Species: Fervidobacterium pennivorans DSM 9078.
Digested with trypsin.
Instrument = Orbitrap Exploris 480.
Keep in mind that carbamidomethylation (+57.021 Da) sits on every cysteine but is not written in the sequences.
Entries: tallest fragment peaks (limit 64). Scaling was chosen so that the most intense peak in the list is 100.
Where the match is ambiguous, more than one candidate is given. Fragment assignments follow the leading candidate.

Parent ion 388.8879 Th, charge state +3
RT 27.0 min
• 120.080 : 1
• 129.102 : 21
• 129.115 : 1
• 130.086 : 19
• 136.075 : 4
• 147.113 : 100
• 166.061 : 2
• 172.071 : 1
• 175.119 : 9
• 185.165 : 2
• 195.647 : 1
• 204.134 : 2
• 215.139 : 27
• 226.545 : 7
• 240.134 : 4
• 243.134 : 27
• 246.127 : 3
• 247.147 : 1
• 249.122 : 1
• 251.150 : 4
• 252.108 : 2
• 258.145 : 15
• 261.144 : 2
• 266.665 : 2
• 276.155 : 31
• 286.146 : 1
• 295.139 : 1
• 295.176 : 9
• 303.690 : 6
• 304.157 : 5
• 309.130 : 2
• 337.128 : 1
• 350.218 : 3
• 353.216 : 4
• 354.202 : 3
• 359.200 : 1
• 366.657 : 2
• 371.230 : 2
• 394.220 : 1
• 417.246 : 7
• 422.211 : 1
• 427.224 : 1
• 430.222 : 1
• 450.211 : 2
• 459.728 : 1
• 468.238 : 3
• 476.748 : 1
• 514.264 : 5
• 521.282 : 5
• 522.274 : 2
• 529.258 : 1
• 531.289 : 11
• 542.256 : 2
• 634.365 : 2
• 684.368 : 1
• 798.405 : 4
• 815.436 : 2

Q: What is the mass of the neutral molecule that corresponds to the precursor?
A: Result 1163.642 Da; calc: (m/z − 1.00728) × 3.

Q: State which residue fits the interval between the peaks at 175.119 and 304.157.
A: The spacing of 129.038 matches glutamate (E), whose residue mass is 129.043.

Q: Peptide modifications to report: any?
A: Modifications to report: none.

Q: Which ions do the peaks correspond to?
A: 531.289 = y4, 175.119 = y1, 417.246 = y3, 304.157 = y2, 514.264 = y4-NH3, 521.282 = b5, 798.405 = y7-NH3, 468.238 = y8-NH3++, 350.218 = b3, 185.165 = a2, 815.436 = y7, 634.365 = b6, 261.144 = b5++, 476.748 = y8++, 684.368 = y6-NH3, 129.115 = Imm-R

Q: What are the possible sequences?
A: VIHNGLNLER [confident, 99%]

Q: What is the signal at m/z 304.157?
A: m/z 304.157 corresponds to y2, i.e. the last 2 residues (ER), charge 1+.

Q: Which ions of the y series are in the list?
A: y1, y2, y3, y4, y7 and y8.